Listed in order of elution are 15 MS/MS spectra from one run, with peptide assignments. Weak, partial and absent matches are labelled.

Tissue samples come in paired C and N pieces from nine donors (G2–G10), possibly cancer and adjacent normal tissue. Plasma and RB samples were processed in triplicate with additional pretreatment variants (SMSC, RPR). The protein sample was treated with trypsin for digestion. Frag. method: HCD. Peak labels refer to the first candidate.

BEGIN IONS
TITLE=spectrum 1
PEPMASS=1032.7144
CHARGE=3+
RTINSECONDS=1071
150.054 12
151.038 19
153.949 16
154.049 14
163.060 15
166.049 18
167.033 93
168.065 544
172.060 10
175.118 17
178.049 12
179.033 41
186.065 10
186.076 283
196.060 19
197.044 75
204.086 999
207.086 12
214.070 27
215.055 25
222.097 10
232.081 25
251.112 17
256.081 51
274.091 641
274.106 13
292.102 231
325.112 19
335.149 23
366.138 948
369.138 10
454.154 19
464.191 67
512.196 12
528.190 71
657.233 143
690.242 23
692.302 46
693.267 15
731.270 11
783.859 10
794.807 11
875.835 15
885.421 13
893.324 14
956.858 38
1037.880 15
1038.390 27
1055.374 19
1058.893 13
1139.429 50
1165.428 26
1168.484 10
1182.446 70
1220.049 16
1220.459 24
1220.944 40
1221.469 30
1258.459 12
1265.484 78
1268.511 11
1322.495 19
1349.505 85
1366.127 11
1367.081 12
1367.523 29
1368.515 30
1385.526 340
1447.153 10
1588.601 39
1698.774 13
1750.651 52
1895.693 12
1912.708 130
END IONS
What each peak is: y1 (175.118); y2 (335.149); y3 (464.191); y5 (692.302); ox HexNAc-2H2O (168.065); ox HexNAc-H2O (186.076); ox HexNAc (204.086); ox NeuAc-H2O (274.091); ox NeuAc (292.102); ox HexHexNAc (366.138); ox Hex2HexNAc (528.190); ox HexHexNAcNeuAc (657.233); Y1^2 (693.267); Y2^2 (794.807); Y3^2 (875.835); Y4^2 (956.858); Y5^2 (1037.880); Y0 (1182.446); Y1 (1385.526); Y2 (1588.601); Y3 (1750.651); Y4 (1912.708); Y5^2 isotope (1038.390)
Call: NC(cam)TDIDEC(cam)R with an N-glycan of about 1914 Da, composition not settled (0.90)

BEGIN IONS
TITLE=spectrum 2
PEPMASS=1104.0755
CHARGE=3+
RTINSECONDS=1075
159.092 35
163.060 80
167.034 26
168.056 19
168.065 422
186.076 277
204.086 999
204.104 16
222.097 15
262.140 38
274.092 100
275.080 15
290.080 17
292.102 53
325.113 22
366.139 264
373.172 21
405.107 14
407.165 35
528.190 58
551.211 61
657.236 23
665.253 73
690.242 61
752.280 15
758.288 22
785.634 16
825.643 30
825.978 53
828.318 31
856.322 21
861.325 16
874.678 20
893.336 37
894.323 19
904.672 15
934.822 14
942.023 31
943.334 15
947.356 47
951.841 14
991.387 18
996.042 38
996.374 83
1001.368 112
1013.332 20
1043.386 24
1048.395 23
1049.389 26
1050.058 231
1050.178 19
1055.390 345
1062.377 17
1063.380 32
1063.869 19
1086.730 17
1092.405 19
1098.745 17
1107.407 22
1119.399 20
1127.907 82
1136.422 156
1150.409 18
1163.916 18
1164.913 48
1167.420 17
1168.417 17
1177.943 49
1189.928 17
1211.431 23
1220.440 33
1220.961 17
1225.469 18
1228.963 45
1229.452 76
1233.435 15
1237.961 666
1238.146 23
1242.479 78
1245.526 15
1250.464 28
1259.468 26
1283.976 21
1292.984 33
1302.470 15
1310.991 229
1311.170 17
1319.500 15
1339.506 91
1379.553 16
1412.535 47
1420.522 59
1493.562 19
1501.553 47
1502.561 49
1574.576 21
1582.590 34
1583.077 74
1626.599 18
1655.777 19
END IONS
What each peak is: y2 (262.140); y4 (551.211); y5 (665.253); y6 (828.318); y7 (991.387); y8 (1048.395); y10 (1242.479); y11 (1379.553); y13 (1626.599); y17^2 (1043.386); b9 (1167.420); b14^2 (861.325); b17^2 (1063.380); y3-H2O (373.172); y10-NH3 (1225.469); b8-NH3 (1013.332); b9-NH3 (1150.409); ox HexNAc-2H2O (168.065); ox HexNAc-H2O (186.076); ox HexNAc (204.086); ox HexHexNAc (366.139); ox Hex2HexNAc (528.190); Y1^3 (825.643); Y2^3 (893.336); Y2+Fuc^3 (942.023); Y3^3 (947.356); Y4^3 (1001.368); Y5^3 (1055.390); Y0^2 (1136.422); Y1^2 (1237.961); Y1+Fuc^2 (1310.991); Y2^2 (1339.506); Y2+Fuc^2 (1412.535); Y3^2 (1420.522); Y4^2 (1501.553); Y5^2 (1582.590); int(NC(cam)) (275.080); int(C(cam)E) (290.080); int(C(cam)ED) (405.107); immonium W (159.092); Y1^3 isotope (825.978); b9 isotope (1168.417)
Call: WGQNC(cam)SC(cam)HHGGYYNC(cam)EDK plus an N-glycan near 1038 Da; its composition is open (0.90)

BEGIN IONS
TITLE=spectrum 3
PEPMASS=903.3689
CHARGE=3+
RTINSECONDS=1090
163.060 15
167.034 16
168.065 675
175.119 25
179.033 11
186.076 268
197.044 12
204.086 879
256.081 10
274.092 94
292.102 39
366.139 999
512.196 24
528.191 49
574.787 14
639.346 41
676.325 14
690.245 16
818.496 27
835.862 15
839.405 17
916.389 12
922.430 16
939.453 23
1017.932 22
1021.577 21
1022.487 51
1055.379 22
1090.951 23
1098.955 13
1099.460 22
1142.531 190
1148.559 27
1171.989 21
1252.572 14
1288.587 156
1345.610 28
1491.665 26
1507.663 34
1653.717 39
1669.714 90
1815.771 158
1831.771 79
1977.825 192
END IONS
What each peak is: y1 (175.119); y5 (639.346); ox HexNAc-2H2O (168.065); ox HexNAc-H2O (186.076); ox HexNAc (204.086); ox HexHexNAc (366.139); ox HexHexNAcFuc (512.196); ox Hex2HexNAc (528.191); Y5^2 (916.389); Y0 (939.453); Y1 (1142.531); Y1+Fuc (1288.587); Y2 (1345.610); Y2+Fuc (1491.665); Y3 (1507.663); Y4 (1669.714); Y5 (1831.771)
Call: ANDTSYIR, glycosylated (about 1769 Da of glycan, composition uncertain) (0.90)

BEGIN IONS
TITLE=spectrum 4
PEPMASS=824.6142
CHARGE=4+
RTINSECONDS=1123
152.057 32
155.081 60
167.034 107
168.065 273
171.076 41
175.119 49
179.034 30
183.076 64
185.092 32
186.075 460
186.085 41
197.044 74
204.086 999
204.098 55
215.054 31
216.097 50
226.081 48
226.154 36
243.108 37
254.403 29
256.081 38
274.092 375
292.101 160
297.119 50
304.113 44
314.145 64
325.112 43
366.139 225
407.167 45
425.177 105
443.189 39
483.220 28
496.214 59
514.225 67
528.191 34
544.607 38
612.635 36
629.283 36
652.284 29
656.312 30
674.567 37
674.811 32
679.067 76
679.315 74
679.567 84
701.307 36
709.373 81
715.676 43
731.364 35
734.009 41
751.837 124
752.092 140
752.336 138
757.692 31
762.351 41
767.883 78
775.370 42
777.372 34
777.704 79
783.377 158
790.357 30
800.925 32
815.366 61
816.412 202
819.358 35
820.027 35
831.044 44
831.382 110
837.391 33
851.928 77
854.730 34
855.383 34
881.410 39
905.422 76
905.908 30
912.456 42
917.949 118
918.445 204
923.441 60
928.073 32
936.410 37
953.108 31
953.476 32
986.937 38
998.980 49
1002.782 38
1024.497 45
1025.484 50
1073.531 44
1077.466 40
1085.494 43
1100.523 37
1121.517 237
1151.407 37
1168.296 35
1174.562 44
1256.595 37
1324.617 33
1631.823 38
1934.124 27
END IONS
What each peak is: -
Call: no reliable match

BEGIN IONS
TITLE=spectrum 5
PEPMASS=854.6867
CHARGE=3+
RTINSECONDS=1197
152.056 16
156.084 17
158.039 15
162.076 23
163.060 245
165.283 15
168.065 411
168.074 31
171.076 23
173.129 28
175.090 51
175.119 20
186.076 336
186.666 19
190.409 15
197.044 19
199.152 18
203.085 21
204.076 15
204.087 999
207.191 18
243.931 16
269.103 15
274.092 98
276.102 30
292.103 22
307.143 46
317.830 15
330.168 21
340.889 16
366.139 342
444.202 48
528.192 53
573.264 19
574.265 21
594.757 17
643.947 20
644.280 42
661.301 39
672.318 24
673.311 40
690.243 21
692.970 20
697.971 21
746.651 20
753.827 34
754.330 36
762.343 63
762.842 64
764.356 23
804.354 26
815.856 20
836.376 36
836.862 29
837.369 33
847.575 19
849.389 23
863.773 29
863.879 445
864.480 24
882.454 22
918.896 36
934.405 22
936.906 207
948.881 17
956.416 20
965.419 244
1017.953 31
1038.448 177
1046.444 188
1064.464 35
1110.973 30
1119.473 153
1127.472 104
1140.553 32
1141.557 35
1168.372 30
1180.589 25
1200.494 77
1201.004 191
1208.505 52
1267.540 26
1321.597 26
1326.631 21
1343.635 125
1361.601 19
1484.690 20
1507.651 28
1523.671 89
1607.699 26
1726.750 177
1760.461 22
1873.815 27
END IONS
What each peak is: y2 (307.143); y3 (444.202); y5 (673.311); y6 (836.376); y8 (1064.464); y11 (1321.597); y11^2 (661.301); b2 (203.085); b6 (574.265); y8-H2O (1046.444); b9-H2O (934.405); a2 (175.090); ox HexNAc-2H2O (168.065); ox HexNAc-H2O (186.076); ox HexNAc (204.087); ox HexHexNAc (366.139); ox Hex2HexNAc (528.192); Y2^3 (643.947); Y3^3 (697.971); Y0^2 (762.343); Y1^2 (863.879); Y1+Fuc^2 (936.906); Y2^2 (965.419); Y2+Fuc^2 (1038.448); Y4^2 (1127.472); Y5^2 (1208.505); Y0 (1523.671); Y1 (1726.750); int(MSG) (276.102); Y2^3 isotope (644.280); Y0^2 isotope (762.842)
Call: AMSGINNYTQHC(cam)K, glycosylated (about 1038 Da of glycan, composition uncertain) (0.90)

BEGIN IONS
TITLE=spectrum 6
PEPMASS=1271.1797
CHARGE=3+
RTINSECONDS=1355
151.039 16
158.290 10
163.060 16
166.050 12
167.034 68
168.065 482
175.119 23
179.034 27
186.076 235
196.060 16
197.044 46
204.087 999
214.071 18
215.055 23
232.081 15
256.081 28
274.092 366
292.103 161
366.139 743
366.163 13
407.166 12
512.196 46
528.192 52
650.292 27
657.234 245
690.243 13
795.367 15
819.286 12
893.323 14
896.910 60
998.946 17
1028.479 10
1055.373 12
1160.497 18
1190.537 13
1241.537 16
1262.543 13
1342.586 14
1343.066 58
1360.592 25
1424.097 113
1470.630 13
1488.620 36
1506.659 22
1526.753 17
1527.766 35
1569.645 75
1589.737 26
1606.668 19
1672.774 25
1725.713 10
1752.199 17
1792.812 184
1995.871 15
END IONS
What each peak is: -
Call: no reliable match

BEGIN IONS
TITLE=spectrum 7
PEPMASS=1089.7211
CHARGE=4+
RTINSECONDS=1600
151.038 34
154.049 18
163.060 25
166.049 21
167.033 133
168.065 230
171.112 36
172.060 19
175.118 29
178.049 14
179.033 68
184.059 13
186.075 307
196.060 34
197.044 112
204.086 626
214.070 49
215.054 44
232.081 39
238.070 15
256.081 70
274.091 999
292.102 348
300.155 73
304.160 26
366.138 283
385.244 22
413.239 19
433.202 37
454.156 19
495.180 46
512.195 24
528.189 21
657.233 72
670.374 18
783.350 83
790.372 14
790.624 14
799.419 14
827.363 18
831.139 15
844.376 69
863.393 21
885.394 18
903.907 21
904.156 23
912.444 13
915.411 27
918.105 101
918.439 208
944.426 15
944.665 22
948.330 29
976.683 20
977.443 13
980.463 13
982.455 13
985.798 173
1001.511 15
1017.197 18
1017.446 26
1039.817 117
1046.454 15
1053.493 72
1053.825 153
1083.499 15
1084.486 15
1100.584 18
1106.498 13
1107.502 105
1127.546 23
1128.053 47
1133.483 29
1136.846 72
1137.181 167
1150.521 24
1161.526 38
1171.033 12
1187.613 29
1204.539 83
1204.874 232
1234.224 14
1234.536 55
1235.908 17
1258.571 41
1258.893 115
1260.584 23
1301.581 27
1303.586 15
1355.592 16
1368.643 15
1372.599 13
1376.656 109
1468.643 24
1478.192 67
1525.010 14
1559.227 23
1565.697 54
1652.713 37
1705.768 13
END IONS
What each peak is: y1 (175.118); y2 (304.160); y3 (433.202); y7 (844.376); y8 (915.411); y9 (1046.454); y10 (1133.483); y11 (1234.536); y13 (1468.643); y14 (1565.697); y14^2 (783.350); y15 (1652.713); y18^2 (977.443); y20^2 (1106.498); b2 (171.112); b3 (300.155); b4 (413.239); b6 (670.374); b7 (799.419); b9 (1001.511); b10 (1100.584); b11 (1187.613); y21-H2O^2 (1161.526); a4 (385.244); ox HexNAc-2H2O (168.065); ox HexNAc-H2O (186.075); ox HexNAc (204.086); ox NeuAc-H2O (274.091); ox NeuAc (292.102); ox HexHexNAc (366.138); ox Hex2HexNAc (528.189); ox HexHexNAcNeuAc (657.233); Y0^3 (918.105); Y1^3 (985.798); Y0^2 (1376.656); Y1^2 (1478.192); Y0^3 isotope (918.439)
Call: IGEIKEETTVSPPHTSMAPAQDEER with O-linked sugar of composition HexNAc2Hex2NeuAc3 (+1603.551 Da) (unlocalised) (0.90)

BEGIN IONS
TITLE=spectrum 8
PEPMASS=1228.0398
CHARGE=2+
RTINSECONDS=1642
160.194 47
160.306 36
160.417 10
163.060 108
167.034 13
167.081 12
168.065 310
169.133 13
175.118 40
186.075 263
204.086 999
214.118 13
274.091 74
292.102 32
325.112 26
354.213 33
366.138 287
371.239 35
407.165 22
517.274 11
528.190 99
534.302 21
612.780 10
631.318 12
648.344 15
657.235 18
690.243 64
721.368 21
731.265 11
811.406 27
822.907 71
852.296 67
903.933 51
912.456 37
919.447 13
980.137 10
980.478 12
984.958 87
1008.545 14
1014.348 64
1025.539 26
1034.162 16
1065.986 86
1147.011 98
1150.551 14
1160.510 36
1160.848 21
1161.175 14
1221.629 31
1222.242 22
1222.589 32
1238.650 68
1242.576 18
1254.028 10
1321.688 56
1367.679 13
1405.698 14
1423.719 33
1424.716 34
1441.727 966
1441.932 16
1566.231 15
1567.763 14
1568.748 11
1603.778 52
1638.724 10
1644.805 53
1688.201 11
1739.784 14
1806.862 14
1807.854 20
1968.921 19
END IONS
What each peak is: y1 (175.118); y3 (371.239); y4 (534.302); y5 (648.344); y6 (811.406); y7 (912.456); y8 (1025.539); b2 (214.118); y3-NH3 (354.213); y4-NH3 (517.274); y5-NH3 (631.318); ox HexNAc-2H2O (168.065); ox HexNAc-H2O (186.075); ox HexNAc (204.086); ox HexHexNAc (366.138); ox Hex2HexNAc (528.190); Y1^2 (721.368); Y2^2 (822.907); Y3^2 (903.933); Y4^2 (984.958); Y5^2 (1065.986); Y0 (1238.650); Y1 (1441.727); Y2 (1644.805); Y3 (1806.862); Y4 (1968.921); Y3 isotope (1807.854)
Call: VNITYNYPVR with an N-glycan of about 1216 Da, composition not settled (0.90)

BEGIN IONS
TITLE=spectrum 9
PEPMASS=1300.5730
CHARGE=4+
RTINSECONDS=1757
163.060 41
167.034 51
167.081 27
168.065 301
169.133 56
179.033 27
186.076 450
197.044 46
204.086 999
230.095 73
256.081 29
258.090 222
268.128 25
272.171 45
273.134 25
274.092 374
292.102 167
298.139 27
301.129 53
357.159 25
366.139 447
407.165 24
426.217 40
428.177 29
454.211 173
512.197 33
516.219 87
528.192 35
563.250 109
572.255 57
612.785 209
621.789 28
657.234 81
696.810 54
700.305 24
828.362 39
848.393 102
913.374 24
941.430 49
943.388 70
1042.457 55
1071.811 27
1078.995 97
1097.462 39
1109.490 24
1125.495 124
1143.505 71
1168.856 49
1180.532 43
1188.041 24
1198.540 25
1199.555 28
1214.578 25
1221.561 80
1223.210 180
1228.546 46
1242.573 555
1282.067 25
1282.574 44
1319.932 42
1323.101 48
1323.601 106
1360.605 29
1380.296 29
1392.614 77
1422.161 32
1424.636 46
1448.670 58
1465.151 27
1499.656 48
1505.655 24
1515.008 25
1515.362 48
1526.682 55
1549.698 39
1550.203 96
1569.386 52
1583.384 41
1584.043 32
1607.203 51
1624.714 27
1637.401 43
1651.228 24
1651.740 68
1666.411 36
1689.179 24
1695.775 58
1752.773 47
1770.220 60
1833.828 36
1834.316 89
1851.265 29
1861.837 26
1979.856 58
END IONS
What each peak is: -
Call: none found

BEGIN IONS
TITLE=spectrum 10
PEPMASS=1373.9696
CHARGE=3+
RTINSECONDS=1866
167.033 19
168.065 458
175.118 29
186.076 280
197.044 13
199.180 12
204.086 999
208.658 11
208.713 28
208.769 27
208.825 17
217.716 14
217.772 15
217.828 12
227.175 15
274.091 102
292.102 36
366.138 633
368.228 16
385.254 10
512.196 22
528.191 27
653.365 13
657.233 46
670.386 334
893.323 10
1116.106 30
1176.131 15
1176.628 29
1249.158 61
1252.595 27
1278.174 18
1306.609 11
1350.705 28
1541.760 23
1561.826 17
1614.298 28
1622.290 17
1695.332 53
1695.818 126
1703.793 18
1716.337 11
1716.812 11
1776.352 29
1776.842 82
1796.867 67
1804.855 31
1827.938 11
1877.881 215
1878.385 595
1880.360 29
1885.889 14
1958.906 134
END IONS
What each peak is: y1 (175.118); y3 (385.254); y6 (670.386); b2 (227.175); y3-NH3 (368.228); y6-NH3 (653.365); a2 (199.180); ox HexNAc-2H2O (168.065); ox HexNAc-H2O (186.076); ox HexNAc (204.086); ox HexHexNAc (366.138); ox HexHexNAcFuc (512.196); ox Hex2HexNAc (528.191); Y1^2 (1176.131); Y1+Fuc^2 (1249.158); Y2+Fuc^2 (1350.705); Y1^2 isotope (1176.628)
Call: IIVPLNNRENISDPTSPLR, glycosylated (about 1972 Da of glycan, composition uncertain) (0.90)

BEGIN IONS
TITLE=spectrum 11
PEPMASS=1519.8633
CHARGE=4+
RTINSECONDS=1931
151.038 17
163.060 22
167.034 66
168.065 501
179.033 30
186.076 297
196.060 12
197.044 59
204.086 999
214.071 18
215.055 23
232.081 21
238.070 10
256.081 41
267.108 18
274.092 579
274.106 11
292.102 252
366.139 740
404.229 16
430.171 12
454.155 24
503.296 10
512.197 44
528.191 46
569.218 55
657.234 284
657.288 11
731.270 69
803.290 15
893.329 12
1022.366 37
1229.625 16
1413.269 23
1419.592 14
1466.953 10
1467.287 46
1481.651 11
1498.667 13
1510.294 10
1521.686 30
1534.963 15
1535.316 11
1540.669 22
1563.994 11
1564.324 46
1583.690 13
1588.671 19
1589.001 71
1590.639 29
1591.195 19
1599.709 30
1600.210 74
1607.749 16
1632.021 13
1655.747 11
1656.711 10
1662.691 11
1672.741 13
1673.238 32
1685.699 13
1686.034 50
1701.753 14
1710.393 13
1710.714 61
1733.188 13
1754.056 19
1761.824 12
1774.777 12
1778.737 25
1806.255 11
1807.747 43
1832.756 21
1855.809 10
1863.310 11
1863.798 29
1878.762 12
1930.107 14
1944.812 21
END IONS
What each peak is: y3 (404.229); y4 (503.296); y13 (1607.749); y15 (1761.824); b2 (267.108); b3 (430.171); b5 (657.288); b16 (1807.747); ox HexNAc-2H2O (168.065); ox HexNAc-H2O (186.076); ox HexNAc (204.086); ox NeuAc-H2O (274.092); ox NeuAc (292.102); ox HexHexNAc (366.139); ox HexHexNAcFuc (512.197); ox Hex2HexNAc (528.191); ox HexHexNAcNeuAc (657.234); Y1^2 (1599.709); Y1+Fuc^2 (1672.741); Y4^2 (1863.310); Y1^2 isotope (1600.210); Y1+Fuc^2 isotope (1673.238); Y4^2 isotope (1863.798)
Call: EHYN(HexNAc6Hex7Fuc1NeuAc2)LSAATC(cam)SPGQMC(cam)GHYTQVVWAK (0.90)
Precursor mass error: +1.4 ppm

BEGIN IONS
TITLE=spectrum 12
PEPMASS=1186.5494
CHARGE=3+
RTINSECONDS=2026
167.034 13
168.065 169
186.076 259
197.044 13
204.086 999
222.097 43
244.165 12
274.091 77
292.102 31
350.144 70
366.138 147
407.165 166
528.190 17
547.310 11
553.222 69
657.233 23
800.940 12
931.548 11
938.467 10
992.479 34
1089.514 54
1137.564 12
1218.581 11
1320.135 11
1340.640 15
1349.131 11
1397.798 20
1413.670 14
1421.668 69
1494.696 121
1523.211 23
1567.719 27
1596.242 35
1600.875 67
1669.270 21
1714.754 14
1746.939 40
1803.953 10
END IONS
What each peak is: -
Call: unknown

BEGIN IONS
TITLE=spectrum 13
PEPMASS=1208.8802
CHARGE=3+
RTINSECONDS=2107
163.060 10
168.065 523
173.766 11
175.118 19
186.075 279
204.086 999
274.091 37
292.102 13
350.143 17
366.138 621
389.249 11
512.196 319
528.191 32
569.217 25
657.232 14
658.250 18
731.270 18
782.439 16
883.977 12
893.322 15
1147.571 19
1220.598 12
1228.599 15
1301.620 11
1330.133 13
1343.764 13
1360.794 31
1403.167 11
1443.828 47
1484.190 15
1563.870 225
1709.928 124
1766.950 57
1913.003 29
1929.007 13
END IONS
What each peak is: -
Call: no confident match

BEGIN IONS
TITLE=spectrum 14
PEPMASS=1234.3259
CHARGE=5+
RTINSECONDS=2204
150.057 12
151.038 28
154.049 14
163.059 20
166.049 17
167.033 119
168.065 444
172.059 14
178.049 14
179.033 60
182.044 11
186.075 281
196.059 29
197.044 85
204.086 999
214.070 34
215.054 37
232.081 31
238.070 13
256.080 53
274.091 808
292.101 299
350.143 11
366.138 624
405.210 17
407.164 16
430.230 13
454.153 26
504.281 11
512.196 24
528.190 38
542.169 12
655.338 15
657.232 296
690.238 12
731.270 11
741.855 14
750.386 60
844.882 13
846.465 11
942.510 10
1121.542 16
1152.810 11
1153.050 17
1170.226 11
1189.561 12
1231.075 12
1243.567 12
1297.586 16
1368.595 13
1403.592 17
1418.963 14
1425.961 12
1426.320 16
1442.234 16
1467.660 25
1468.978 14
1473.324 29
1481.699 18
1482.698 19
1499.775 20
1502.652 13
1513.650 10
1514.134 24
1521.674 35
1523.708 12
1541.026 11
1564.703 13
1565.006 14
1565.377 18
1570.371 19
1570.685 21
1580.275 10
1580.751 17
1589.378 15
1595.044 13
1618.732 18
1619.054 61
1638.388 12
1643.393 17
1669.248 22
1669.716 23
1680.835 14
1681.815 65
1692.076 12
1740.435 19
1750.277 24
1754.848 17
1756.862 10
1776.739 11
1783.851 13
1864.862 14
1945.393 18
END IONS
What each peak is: y7 (750.386); y13 (1403.592); y14 (1502.652); y16^2 (844.882); b3 (405.210); b4 (504.281); ox HexNAc-2H2O (168.065); ox HexNAc-H2O (186.075); ox HexNAc (204.086); ox NeuAc-H2O (274.091); ox NeuAc (292.101); ox HexHexNAc (366.138); ox HexHexNAcFuc (512.196); ox Hex2HexNAc (528.190); ox HexHexNAcNeuAc (657.232); Y1^3 (1121.542); Y1+Fuc^3 (1170.226); Y1^2 (1681.815); Y4^2 (1945.393)
Call: YIQVVYLHNNN(HexNAc5Hex6Fuc1NeuAc3)ISVVGSSDFC(cam)PPGHNTK as its M+1 isotope (0.90)

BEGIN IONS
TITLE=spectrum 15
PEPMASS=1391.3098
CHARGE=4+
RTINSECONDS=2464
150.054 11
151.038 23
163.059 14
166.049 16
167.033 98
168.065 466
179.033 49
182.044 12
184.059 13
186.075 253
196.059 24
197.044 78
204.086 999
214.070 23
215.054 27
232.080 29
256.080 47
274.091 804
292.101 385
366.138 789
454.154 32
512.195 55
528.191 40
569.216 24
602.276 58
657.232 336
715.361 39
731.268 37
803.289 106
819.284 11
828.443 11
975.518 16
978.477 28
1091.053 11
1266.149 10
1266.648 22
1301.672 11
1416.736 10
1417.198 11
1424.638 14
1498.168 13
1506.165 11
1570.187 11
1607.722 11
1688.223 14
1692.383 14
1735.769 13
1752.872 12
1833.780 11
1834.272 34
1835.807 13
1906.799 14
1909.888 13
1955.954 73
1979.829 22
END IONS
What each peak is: y5 (602.276); y6 (715.361); y7 (828.443); y8 (975.518); ox HexNAc-2H2O (168.065); ox HexNAc-H2O (186.075); ox HexNAc (204.086); ox NeuAc-H2O (274.091); ox NeuAc (292.101); ox HexHexNAc (366.138); ox HexHexNAcFuc (512.195); ox Hex2HexNAc (528.191); ox HexHexNAcNeuAc (657.232); Y1^2 (978.477); Y0 (1752.872); Y1 (1955.954)
Call: YTGNASALFILPDQDK plus an N-glycan near 3809 Da; its composition is open (0.90)